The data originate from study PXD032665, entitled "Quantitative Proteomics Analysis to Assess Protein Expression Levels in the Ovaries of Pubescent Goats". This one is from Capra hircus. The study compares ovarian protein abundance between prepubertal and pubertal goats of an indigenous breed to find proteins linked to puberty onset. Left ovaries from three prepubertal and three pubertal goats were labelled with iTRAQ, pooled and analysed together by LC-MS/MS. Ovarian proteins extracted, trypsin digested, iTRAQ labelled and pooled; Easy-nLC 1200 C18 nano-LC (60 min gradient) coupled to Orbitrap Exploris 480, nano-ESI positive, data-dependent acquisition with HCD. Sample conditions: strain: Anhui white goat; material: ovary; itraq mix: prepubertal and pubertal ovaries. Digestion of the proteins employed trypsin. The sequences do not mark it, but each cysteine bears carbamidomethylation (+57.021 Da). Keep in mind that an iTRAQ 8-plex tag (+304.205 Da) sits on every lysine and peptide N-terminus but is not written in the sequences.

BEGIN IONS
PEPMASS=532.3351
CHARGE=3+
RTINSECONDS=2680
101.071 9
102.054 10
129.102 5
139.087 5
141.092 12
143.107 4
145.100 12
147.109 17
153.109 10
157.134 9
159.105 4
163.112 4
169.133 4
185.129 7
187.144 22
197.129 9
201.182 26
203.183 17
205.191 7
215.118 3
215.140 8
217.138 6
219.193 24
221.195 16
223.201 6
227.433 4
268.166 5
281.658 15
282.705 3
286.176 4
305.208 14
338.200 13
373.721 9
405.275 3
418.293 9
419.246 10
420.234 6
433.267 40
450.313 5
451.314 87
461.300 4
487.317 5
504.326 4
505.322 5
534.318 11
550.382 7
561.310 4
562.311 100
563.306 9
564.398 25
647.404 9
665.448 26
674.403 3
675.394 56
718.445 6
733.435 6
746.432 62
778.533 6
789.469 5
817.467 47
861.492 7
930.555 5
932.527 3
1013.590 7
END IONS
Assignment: QELAALTLK (0.99)
Elemental formula: C58[13C]14H127N17[15N]2O20; Theoretical neutral mass: 1593.9915 Da; Mass error: -5.0 ppm; Share of listed intensity explained: 64%; Cleavages seen: 8 of 8; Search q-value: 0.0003; Residues the ladder does not order: none
What each peak is:
451.314,y1+ +K
564.398,y2+ +L
282.705,y2++
665.448,y3+ +T
778.533,y4+ +L
433.267,b1+ +Q
562.311,b2+ +E
675.394,b3+ +L
746.432,b4+ +A
817.467,b5+ +A
930.555,b6+ +L
1013.590,b7-H2O+
405.275,a1+
534.318,a2+
647.404,a3+
789.469,a5+
157.134,int. LA-CO
185.129,int. LA
187.144,int. LT-CO
197.129,int. LT-H2O
215.140,int. LT
268.166,int. ALT-H2O
286.176,int. ALT
101.071,imm(Q)
102.054,imm(E)